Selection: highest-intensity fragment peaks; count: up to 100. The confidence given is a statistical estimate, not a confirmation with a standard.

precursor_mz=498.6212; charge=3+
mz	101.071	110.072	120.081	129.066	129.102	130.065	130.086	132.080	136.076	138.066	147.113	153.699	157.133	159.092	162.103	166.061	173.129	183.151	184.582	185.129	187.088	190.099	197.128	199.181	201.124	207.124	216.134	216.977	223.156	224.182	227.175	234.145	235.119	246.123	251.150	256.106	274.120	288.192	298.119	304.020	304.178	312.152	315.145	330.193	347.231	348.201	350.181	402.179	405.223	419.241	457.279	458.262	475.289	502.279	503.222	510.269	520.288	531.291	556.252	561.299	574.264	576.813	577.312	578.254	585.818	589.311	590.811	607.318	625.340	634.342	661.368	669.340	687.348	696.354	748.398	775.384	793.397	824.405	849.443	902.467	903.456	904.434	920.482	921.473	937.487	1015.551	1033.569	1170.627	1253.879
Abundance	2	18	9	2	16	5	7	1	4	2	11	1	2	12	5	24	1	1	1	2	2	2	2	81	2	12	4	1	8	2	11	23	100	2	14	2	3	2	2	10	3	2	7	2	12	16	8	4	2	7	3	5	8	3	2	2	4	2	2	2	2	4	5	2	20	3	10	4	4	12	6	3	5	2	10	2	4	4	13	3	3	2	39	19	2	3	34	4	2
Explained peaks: 101.071 (immonium Q), 110.072 (immonium H), 129.102 (y1-18), 130.086 (y1-17), 147.113 (y1), 157.133 (internal LA-28), 159.092 (immonium W), 173.129 (internal IS-28), 185.129 (internal LA), 199.181 (a2), 201.124 (internal IS), 207.124 (internal PH-28), 216.134 (y2-18), 223.156 (internal HL-28), 227.175 (b2), 234.145 (y2), 235.119 (internal PH), 246.123 (internal SW-28), 251.150 (internal HL), 256.106 (internal SW-18), 274.120 (internal SW), 315.145 (internal WQ), 347.231 (y3), 348.201 (internal IPH), 402.179 (internal SWQ), 419.241 (internal PHLA), 457.279 (y4-18), 458.262 (y4-17), 475.289 (y4), 503.222 (internal TSWQ), 520.288 (internal PHLAT), 576.813 (y10-18^2), 577.312 (y10-18^2+i), 585.818 (y10^2), 607.318 (internal PHLATS), 625.340 (y11-18^2), 634.342 (y11^2), 661.368 (y5), 748.398 (y6), 849.443 (y7), 902.467 (y8-18), 903.456 (y8-17), 920.482 (y8), 1015.551 (y9-18), 1033.569 (y9), 1170.627 (y10)
Best hit: IIPHLATSWQISK 0.99
Formula: C70H112N18O18 | Precursor error: +1.1 ppm | Share of listed intensity explained: 77% | Cleavages seen: 11 of 12 | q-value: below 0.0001 | Source protein: Nickel transport system periplasmic component (nikA, A0AAI8QH13) | Residues: 65-77 | Stretches of unproven order: none

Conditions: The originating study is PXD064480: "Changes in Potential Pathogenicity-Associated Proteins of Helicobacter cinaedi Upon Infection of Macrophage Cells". Sample from Helicobacter cinaedi CCUG 18818 = ATCC BAA-847. Conditions of this sample: strain: ATCC BAA-847. Digestion of the proteins employed trypsin. Acquisition was done on Q Exactive HF.